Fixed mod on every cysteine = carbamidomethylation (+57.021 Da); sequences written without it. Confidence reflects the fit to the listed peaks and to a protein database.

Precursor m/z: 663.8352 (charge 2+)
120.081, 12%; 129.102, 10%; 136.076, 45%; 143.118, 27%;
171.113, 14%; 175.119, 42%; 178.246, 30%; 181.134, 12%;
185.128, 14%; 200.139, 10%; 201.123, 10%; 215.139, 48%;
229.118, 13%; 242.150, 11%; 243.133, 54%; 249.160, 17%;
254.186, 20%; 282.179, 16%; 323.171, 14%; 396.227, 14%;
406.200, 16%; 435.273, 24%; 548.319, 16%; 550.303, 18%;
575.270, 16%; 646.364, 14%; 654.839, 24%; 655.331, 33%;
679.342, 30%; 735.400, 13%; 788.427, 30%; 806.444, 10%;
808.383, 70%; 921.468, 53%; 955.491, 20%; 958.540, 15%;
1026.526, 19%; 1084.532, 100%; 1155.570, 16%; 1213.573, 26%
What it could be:
  IEYLEEEVFR (high)
Precursor mass error: +4.2 ppm; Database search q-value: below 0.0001
Fragment matches:
120.081 immonium F
136.076 immonium Y
175.119 y1
201.123 int. EV-CO
215.139 a2
229.118 int. EV
243.133 b2
406.200 b3
550.303 y4
679.342 y5
808.383 y6
921.468 y7
1084.532 y8
1213.573 y9

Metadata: Sample species: Moorella thermoacetica ATCC 39073. Sample conditions: strain: ATCC 39073. Proteins were cut into peptides with trypsin. Mass spectrometer Orbitrap Fusion Lumos, fragmentation HCD.